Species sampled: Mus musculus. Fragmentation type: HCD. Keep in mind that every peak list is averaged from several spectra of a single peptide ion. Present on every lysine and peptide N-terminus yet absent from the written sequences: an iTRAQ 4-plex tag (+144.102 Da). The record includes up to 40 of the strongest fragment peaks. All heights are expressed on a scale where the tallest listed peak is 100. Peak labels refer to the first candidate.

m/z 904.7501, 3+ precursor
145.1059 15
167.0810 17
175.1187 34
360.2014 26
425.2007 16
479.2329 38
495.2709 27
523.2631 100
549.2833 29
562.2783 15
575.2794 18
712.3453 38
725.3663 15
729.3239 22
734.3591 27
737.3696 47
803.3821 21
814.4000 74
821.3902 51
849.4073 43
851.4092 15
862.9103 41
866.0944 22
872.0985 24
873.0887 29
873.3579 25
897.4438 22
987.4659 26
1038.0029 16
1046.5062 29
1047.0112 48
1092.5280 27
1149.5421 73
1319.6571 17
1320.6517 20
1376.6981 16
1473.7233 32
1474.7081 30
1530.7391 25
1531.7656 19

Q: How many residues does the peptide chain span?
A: It contains 25 residues.

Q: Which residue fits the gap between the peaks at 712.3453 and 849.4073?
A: A difference of 137.0620 is observed; it matches histidine (H), residue mass 137.0589.

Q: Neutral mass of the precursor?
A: 2711.228 Da, from (m/z − 1.00728) × 3.

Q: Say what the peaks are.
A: 145.11: intact tag, 175.12: y1, 360.20: b2, 425.20: y7++, 495.27: a3, 523.26: b3, 549.28: y5, 575.28: y11++, 712.35: y6, 734.36: b5, 737.37: y15++, 803.38: b6-H2O, 814.40: y17++, 821.39: b6, 849.41: y7, 872.10: precursor-H3PO4+++, 897.44: y19-H3PO4++, 987.47: b8-H3PO4, 1046.51: y22-H3PO4++, 1047.01: y22-H3PO4++ M+1, 1092.53: y10, 1149.54: y11, 1319.66: y13, 1320.65: y13 M+1, 1376.70: y14, 1473.72: y15, 1474.71: y15 M+1, 1530.74: y16, 1531.77: y16 M+1

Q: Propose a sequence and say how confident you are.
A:
1. NTYPNSPS[Phospho]PGPGGLGGSVHYATMAR: 98%

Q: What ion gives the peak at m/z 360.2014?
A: The peak at m/z 360.2014 comes from b2, that is, the first 2 residues (NT), charge 1+.

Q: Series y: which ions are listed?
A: y1, y5, y6, y7, y10, y11, y13, y14, y15, y16 and y17.

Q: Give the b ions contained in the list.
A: b2, b3, b5 and b6.